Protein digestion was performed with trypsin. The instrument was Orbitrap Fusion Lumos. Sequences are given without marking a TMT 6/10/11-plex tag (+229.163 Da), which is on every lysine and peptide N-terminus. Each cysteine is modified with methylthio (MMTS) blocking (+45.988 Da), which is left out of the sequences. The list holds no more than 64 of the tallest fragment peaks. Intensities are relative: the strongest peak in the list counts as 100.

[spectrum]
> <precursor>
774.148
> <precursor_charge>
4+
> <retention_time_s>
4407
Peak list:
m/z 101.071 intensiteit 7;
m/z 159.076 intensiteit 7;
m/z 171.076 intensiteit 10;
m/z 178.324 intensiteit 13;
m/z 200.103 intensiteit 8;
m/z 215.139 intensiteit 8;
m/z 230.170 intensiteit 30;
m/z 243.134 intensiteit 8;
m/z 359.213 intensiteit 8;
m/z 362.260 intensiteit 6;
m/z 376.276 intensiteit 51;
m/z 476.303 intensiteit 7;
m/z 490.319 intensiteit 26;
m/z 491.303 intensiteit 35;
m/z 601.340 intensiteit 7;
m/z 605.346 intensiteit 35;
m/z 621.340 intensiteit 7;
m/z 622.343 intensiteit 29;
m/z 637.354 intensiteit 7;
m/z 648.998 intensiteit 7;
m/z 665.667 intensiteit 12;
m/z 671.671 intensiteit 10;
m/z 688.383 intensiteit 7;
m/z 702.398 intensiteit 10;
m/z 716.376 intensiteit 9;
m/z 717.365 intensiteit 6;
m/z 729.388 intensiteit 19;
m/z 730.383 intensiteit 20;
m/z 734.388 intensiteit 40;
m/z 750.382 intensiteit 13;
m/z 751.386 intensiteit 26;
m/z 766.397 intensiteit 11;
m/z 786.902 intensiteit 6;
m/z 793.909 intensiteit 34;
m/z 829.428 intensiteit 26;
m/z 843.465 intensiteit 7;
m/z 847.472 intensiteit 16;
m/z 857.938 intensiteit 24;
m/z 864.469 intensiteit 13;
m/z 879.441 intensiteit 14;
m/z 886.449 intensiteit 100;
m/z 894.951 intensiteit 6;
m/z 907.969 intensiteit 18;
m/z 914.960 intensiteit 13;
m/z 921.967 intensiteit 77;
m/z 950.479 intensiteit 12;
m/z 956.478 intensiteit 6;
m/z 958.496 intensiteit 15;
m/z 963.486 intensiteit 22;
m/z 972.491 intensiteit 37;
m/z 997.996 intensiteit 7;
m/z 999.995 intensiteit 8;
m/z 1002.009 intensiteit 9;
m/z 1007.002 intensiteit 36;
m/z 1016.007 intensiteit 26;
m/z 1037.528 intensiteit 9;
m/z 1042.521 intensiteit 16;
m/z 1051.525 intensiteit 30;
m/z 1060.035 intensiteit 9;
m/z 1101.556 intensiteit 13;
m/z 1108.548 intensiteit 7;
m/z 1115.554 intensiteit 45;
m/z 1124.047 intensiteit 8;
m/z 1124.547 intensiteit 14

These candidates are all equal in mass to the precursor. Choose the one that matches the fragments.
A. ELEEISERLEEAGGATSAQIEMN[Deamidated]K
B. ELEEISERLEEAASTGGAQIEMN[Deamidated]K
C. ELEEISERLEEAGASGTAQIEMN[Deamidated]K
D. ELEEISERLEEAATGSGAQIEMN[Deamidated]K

A fits best.

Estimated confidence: almost certain
What each peak is: Imm-Q at 101.07, internal SA at 159.08, internal AQ at 200.10, internal LE-CO at 215.14, tag ion at 230.17, internal LE at 243.13, b1 at 359.21, y1 at 376.28, y2 at 491.30, b3 at 601.34, y3 at 622.34, b10^2+ at 729.39, b4 at 730.38, y4 at 751.39, b11^2+ at 793.91, b12^2+ at 829.43, b5 at 843.47, b13^2+ at 857.94, y5 at 864.47, b14^2+ at 886.45, b15^2+ at 921.97, b16-H2O^2+ at 963.49, b16^2+ at 972.49, b17-H2O^2+ at 1007.00, b17^2+ at 1016.01, b18-H2O^2+ at 1042.52, b18^2+ at 1051.53, b19^2+ at 1115.55